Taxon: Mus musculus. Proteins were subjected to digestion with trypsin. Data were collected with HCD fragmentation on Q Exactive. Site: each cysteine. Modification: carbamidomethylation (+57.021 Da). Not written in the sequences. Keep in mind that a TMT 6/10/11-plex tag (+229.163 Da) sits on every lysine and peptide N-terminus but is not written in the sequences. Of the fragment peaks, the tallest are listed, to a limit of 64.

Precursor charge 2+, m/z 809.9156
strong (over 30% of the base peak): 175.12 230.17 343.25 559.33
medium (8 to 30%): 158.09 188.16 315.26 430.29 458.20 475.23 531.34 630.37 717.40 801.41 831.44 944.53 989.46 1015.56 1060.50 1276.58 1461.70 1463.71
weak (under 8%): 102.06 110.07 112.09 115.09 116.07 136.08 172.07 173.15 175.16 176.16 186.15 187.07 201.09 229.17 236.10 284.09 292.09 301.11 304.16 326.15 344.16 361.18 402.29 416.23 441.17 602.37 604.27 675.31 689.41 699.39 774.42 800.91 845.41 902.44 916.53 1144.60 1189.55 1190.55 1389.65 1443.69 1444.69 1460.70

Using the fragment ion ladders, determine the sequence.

The neutral mass calculated from the precursor m/z 809.9156 and charge 2+ is 1617.817 Da.

y ladder, read from the C-terminal end, beginning with water plus a proton (19.018):
y1 175.12: +156.10 = R
y2 304.16: +129.04 = E
y3 361.18: +57.02 = G
y4 475.23: +114.05 = N
y5 604.27: +129.04 = E
y6 675.31: +71.04 = A
y8 845.41: +170.10 = possibly A + V, or G + L/I (order not shown)
y9 902.44: +57.03 = G
y10 989.46: +87.02 = S
y11 1060.50: +71.04 = A
y12 1189.55: +129.05 = E
y13 1276.58: +87.03 = S
Final y -> MH+: 342.24 = L/I with the terminal +229.16

b-ion series, N-terminus onward, starting at 1.007 (a proton):
b1 343.25: +342.24 = L/I with the terminal +229.16
b2 430.29: +87.04 = S
b3 559.33: +129.04 = E
b4 630.37: +71.04 = A
b5 717.40: +87.03 = S
b6 774.42: +57.02 = G
b7 831.44: +57.02 = G
b8 944.53: +113.09 = L/I
b9 1015.56: +71.03 = A
b10 1144.60: +129.04 = E

The spectrum matches LSEASGGLAENGER, whose calculated mass is 1617.816 Da. These steps cannot tell L from I.

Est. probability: 99%
Annotation: 102.06: Imm-E | 112.09: Imm-R-NH3 | 158.09: y1-NH3 | 172.07: internal NG | 175.12: y1 | 187.07: internal GE | 201.09: internal EA | 230.17: tag ion | 301.11: internal ENG | 304.16: y2 | 315.26: a1 | 343.25: b1 | 344.16: y3-NH3 | 361.18: y3 | 402.29: a2 | 430.29: b2 | 458.20: y4-NH3 | 475.23: y4 | 531.34: a3 | 559.33: b3 | 602.37: a4 | 604.27: y5 | 630.37: b4 | 675.31: y6 | 689.41: a5 | 699.39: b5-H2O | 717.40: b5 | 774.42: b6 | 800.91: p-H2O²⁺ | 801.41: p-NH3²⁺ | 831.44: b7 | 845.41: y8 | 902.44: y9 | 916.53: a8 | 944.53: b8 | 989.46: y10 | 1015.56: b9 | 1060.50: y11 | 1144.60: b10 | 1189.55: y12 | 1190.55: y12 iso1 | 1276.58: y13